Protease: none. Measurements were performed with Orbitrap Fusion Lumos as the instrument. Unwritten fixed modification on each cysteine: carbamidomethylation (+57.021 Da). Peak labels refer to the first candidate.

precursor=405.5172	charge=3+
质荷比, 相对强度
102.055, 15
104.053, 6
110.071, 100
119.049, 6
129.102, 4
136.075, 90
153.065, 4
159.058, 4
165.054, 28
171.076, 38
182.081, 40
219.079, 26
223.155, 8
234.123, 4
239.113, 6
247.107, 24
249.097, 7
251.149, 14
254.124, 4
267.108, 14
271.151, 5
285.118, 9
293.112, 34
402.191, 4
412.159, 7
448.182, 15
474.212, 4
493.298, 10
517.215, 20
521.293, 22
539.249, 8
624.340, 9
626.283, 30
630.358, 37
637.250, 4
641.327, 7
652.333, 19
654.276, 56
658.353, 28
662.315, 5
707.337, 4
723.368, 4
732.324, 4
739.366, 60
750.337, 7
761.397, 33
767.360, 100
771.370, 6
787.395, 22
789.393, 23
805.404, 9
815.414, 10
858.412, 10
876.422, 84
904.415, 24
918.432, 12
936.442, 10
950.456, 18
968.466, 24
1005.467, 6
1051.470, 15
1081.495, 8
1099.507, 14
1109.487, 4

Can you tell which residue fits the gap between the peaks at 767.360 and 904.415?
Measured gap 137.055 versus residue mass 137.059: a match to histidine (H).

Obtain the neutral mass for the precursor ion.
1213.530 Da, where the mass equals 3 times (m/z − 1.00728).

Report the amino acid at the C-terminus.
Tyrosine [Y].

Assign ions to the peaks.
182.081 (y1 +Y), 448.182 (y3 +HE), 968.466 (y7), 1099.507 (y8 +M), 517.215 (b4), 654.276 (b5 +H), 767.360 (b6 +L), 904.415 (b7 +H), 293.112 (y2-H2O), 950.456 (y7-H2O), 1081.495 (y8-H2O), 637.250 (b5-NH3), 750.337 (b6-NH3), 219.079 (a2), 626.283 (a5), 739.366 (a6), 876.422 (a7), 223.155 (internal HL-CO), 239.113 (internal HE-CO), 249.097 (internal HE-H2O), 251.149 (internal HL), 267.108 (internal HE), 271.151 (internal NR), 402.191 (internal MNR), 521.293 (internal NRHL), 539.249 (internal MNRH), 102.055 (E immonium), 104.053 (M immonium), 110.071 (H immonium), 136.075 (Y immonium)

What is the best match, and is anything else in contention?
DMNRHLHEY
Confidence: firm, 99%

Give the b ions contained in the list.
b4, b5, b6 and b7.